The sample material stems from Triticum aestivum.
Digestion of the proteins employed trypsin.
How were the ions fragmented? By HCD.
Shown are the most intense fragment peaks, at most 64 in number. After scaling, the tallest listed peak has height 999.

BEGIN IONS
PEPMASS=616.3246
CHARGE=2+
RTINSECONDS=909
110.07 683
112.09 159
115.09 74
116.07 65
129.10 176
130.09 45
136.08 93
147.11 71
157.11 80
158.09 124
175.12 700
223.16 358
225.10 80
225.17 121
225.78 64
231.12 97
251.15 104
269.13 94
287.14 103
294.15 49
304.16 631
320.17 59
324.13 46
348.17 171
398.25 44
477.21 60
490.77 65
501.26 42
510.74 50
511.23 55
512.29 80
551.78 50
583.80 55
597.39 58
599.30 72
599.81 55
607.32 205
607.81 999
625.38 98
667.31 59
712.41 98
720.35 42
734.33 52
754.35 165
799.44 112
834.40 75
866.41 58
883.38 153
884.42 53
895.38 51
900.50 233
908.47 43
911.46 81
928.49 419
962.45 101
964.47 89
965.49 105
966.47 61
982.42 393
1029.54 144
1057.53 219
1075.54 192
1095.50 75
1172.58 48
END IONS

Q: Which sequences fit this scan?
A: RLQNLSSEER (prob. 99%)

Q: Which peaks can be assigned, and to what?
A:
ion	m/z
immonium R-NH3	112.09
y1-H2O	157.11
y1-NH3	158.09
y1	175.12
y2-NH3	287.14
y2	304.16
b3	398.25
b4	512.29
precursor-H2O²⁺	607.32
precursor-NH3²⁺	607.81
b5	625.38
b6	712.41
y6	720.35
b7	799.44
y7	834.40
a8	900.50
b8-NH3	911.46
b8	928.49
y8	962.45
a9	1029.54
b9	1057.53
y9	1075.54

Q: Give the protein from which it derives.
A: Delta-1-pyrroline-5-carboxylate synthase (LOC123135734, A0A9R1DEG4), residues 308 to 317; it is shared, with other genes numbering 1.

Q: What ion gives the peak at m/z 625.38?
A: The ion observed at m/z 625.38 is b5. It represents the first 5 residues (RLQNL), charge 1+.

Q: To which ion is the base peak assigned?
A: For m/z 607.81, the assignment is precursor-NH3²⁺: the whole peptide after loss of ammonia.

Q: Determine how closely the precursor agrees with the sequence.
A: Taking 616.3231 as the calculated m/z, the error equals +2.4 ppm.